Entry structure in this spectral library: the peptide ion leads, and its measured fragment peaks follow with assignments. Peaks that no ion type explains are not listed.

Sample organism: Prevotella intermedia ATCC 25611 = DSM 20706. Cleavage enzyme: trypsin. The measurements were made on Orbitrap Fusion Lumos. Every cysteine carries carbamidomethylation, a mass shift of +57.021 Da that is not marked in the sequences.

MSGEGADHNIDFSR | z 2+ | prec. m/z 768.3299
104.052 18 = imm M,
175.118 25 = y1,
191.084 21 = a2,
201.123 20 = internal ID-28,
219.079 16 = b2,
229.118 20 = internal ID,
235.107 9 = internal FS,
258.090 14 = b3-18,
262.150 12 = y2,
274.103 12 = internal SGE,
276.101 10 = b3,
409.219 75 = y3,
444.719 24 = y7(2+),
502.232 14 = y8(2+),
524.245 41 = y4,
566.261 67 = y10(2+),
621.776 13 = y11-18(2+),
630.784 18 = y11(2+),
637.329 29 = y5,
659.293 70 = y12(2+),
693.805 18 = y13-18(2+),
702.809 83 = y13(2+),
751.372 75 = y6,
759.325 31 = p-18(2+),
759.822 39 = p-17(2+),
785.287 10 = b8,
888.430 100 = y7,
899.333 9 = b9,
1003.457 69 = y8,
1012.412 16 = b10,
1074.493 14 = y9,
1127.441 23 = b11,
1131.514 52 = y10,
1317.579 20 = y12,
1404.608 19 = y13
How sure: 99%

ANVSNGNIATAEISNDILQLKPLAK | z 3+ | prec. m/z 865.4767
129.102 12 = y1-18,
147.113 9 = y1,
169.061 17 = b2-17,
186.087 100 = b2,
218.150 8 = y2,
285.156 20 = b3,
354.176 7 = b4-18,
372.188 8 = b4,
373.146 8 = internal SNGN,
428.286 69 = y4,
469.204 7 = b5-17,
526.226 7 = b6-17,
556.381 26 = y5,
640.268 7 = b7-17,
669.464 12 = y6,
797.521 12 = y7,
877.506 8 = y16(2+),
878.006 12 = y16(2+) M+1,
910.606 21 = y8,
913.023 16 = y17(2+),
969.566 7 = y18(2+),
1155.630 15 = y22(2+),
1581.910 13 = y14,
1652.947 11 = y15,
1653.952 13 = y15 M+1,
1753.999 10 = y16,
1825.032 10 = y17
How sure: 99%